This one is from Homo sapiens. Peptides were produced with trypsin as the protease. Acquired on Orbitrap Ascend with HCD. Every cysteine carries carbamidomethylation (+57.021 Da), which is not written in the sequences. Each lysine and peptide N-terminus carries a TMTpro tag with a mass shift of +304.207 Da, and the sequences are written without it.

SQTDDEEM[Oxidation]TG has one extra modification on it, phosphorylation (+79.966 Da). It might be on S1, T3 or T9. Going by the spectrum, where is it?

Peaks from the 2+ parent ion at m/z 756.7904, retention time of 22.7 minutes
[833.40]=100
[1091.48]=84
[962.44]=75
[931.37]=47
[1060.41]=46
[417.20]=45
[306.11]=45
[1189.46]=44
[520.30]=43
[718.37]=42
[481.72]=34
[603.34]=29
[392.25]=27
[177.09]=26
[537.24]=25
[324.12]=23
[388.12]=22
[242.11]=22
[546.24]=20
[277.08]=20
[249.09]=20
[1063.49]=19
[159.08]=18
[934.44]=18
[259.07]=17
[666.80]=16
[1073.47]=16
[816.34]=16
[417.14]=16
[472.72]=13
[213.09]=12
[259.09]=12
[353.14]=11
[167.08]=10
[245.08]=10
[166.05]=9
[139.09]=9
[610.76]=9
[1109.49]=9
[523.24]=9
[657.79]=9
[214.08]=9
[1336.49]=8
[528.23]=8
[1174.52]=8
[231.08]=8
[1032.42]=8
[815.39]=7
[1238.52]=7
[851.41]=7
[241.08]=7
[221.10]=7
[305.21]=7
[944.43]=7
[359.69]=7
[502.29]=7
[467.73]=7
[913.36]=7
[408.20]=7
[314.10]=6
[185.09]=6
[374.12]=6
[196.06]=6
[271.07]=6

Take b1+ at 392.25 and b2+ at 520.30: this evidence fits T3 and not S1. Judged by b5+ at 931.37, b6+ at 1060.41 and b7+ at 1189.46, the fit is to T3 and not to T9. The modification lies on T3, hence SQT[Phospho]DDEEM[Oxidation]TG.

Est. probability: 0.99
Annotated peaks: 177.09 = y2+ | 324.12 = y3+ | 392.25 = b1+ | 520.30 = b2+ | 816.34 = b4+ | 931.37 = b5+ | 1060.41 = b6+ | 1189.46 = b7+ | 1336.49 = b8+ | 159.08 = y2-H2O+ | 306.11 = y3-H2O+ | 502.29 = b2-H2O+ | 603.34 = b3-H3PO4+ | 718.37 = b4-H3PO4+ | 833.40 = b5-H3PO4+ | 913.36 = b5-H2O+ | 962.44 = b6-H3PO4+ | 1091.48 = b7-H3PO4+ | 1238.52 = b8-H3PO4+ | 1032.42 = a6+ | 221.10 = int. M[Oxidation]T-CO | 231.08 = int. M[Oxidation]T-H2O | 241.08 = int. EE-H2O | 245.08 = int. DE | 249.09 = int. M[Oxidation]T | 259.07 = int. EM[Oxidation]-H2O | 259.09 = int. EE | 277.08 = int. EM[Oxidation] | 374.12 = int. DEE | 305.21 = cleaved tag